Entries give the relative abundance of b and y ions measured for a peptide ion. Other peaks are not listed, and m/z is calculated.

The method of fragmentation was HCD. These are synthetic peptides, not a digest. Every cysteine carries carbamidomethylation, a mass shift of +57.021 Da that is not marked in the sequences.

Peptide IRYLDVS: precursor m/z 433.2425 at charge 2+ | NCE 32
- 661.367 : 100 b5
- 106.050 : 20 y1
- 760.435 : 7 b6
- 546.340 : 5 b4
- 270.192 : 4 b2
- 433.256 : 4 b3
- 205.118 : 2 y2
- 331.187 : 2 b5^2+

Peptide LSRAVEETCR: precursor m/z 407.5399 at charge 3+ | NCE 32
- 554.264 : 100 y9^2+
- 436.197 : 38 y3
- 565.240 : 36 y4
- 527.330 : 21 b5
- 694.282 : 20 y5
- 335.150 : 18 y2
- 175.119 : 16 y1
- 656.373 : 15 b6
- 428.262 : 12 b4
- 357.224 : 8 b3
- 510.748 : 7 y8^2+
- 864.388 : 4 y7
- 785.415 : 3 b7
- 201.123 : 2 b2
- 214.634 : 2 b4^2+
- 218.602 : 2 y3^2+
- 793.351 : 2 y6

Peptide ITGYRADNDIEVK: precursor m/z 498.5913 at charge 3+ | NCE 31
- 690.841 : 100 y12^2+
- 640.318 : 68 y11^2+
- 246.181 : 24 y2
- 147.113 : 15 y1
- 215.139 : 10 b2
- 488.308 : 8 y4
- 1006.459 : 5 b9
- 375.224 : 4 y3
- 503.733 : 3 b9^2+
- 611.807 : 2 y10^2+
- 717.378 : 2 y6

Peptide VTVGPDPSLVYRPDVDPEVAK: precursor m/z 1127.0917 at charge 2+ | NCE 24
- 543.314 : 100 y5
- 842.949 : 74 y15^2+
- 1710.870 : 40 b16
- 569.293 : 20 b6
- 977.499 : 13 y18^2+
- 1684.891 : 11 y15
- 757.409 : 8 y7
- 1027.034 : 8 y19^2+
- 317.218 : 7 y3
- 1054.039 : 7 b20^2+
- 218.150 : 5 y2
- 948.989 : 5 y17^2+
- 969.489 : 5 y9
- 968.986 : 4 b18^2+
- 1496.774 : 4 b14
- 357.213 : 3 b4
- 658.341 : 3 y6
- 1018.520 : 3 b19^2+
- 147.113 : 2 y1
- 201.123 : 2 b2
- 1077.557 : 2 y20^2+
- 1125.590 : 2 y10
- 1284.695 : 2 b12
- 1387.722 : 2 y12
- 1936.965 : 2 b18
- 866.462 : 1 b9
- 904.465 : 1 b17^2+
- 965.530 : 1 b10
- 1595.843 : 1 b15

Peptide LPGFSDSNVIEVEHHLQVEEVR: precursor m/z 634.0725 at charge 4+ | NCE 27
- 752.381 : 100 y12^2+
- 808.923 : 72 y13^2+
- 818.368 : 33 b8
- 687.860 : 29 y11^2+
- 917.436 : 29 b9
- 807.400 : 21 y21^3+
- 539.618 : 17 y13^3+
- 573.804 : 12 y9^2+
- 638.326 : 12 y10^2+
- 775.049 : 12 y20^3+
- 274.187 : 10 y2
- 634.983 : 10 b17^3+
- 707.019 : 8 y18^3+
- 631.341 : 7 y5
- 1060.024 : 7 y18^2+
- 211.144 : 6 b2
- 532.273 : 6 y4
- 759.400 : 6 y6
- 858.457 : 6 y14^2+
- 872.484 : 6 y7
- 1009.543 : 6 y8
- 501.923 : 4 y12^3+
- 505.275 : 4 y8^2+
- 572.641 : 4 y14^3+
- 617.293 : 4 b6
- 756.041 : 4 y19^3+
- 175.119 : 3 y1
- 403.230 : 3 y3
- 415.234 : 3 b4
- 458.909 : 3 y11^3+
- 704.325 : 3 b7
- 831.400 : 3 b15^2+
- 958.995 : 3 y16^2+
- 1016.508 : 3 y17^2+
- 268.166 : 1 b3
- 754.034 : 1 b20^3+
- 915.479 : 1 y15^2+
- 1030.520 : 1 b10

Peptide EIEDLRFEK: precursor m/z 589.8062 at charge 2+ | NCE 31
- 936.479 : 100 y7
- 692.409 : 52 y5
- 807.436 : 44 y6
- 147.113 : 30 y1
- 468.743 : 25 y7^2+
- 243.134 : 24 b2
- 525.285 : 24 y8^2+
- 346.708 : 22 y5^2+
- 579.325 : 19 y4
- 1032.500 : 19 b8
- 404.222 : 11 y6^2+
- 423.224 : 8 y3
- 276.155 : 6 y2
- 903.457 : 6 b7
- 756.389 : 5 b6
- 1049.563 : 4 y8
- 487.203 : 3 b4
- 372.177 : 2 b3

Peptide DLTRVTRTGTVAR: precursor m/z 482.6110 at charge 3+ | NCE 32
- 600.838 : 100 b11^2+
- 175.119 : 27 y1
- 636.357 : 23 b12^2+
- 480.783 : 22 y9^2+
- 604.341 : 18 y6
- 503.294 : 16 y5
- 421.746 : 12 b7^2+
- 229.118 : 10 b2
- 431.249 : 10 y8^2+
- 551.304 : 10 b10^2+
- 345.224 : 7 y3
- 446.272 : 7 y4
- 486.267 : 4 b4
- 246.156 : 3 y2
- 380.725 : 3 y7^2+
- 472.270 : 3 b8^2+
- 585.336 : 3 b5
- 609.357 : 3 y11^2+
- 686.383 : 3 b6
- 500.780 : 1 b9^2+

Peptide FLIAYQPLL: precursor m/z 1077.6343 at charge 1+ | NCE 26
- 736.403 : 100 b6
- 342.239 : 83 y3
- 608.344 : 62 b5
- 445.281 : 56 b4
- 374.244 : 42 b3
- 470.297 : 36 y4
- 946.540 : 29 b8
- 261.160 : 27 b2
- 245.186 : 14 y2

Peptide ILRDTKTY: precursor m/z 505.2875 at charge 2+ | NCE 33
- 182.081 : 100 y1
- 727.446 : 97 b6
- 414.751 : 79 b7^2+
- 283.129 : 43 y2
- 498.303 : 32 b4
- 599.351 : 16 b5
- 364.227 : 14 b6^2+
- 896.484 : 8 y7
- 383.277 : 6 b3
- 783.400 : 6 y6
- 828.494 : 5 b7
- 227.175 : 4 b2
- 512.271 : 3 y4
- 411.224 : 2 y3
- 448.745 : 2 y7^2+
- 627.298 : 1 y5

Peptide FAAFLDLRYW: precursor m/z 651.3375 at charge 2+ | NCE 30
- 219.113 : 100 b2
- 290.150 : 61 b3
- 865.457 : 59 y6
- 637.346 : 58 y4
- 752.373 : 57 y5
- 1083.562 : 54 y8
- 1012.525 : 44 y7
- 1154.599 : 13 y9
- 524.262 : 10 y3
- 934.515 : 7 b8
- 368.160 : 6 y2
- 437.218 : 6 b4
- 205.097 : 5 y1
- 506.766 : 2 y7^2+
- 1097.578 : 2 b9
- 433.232 : 1 y6^2+
- 550.302 : 1 b5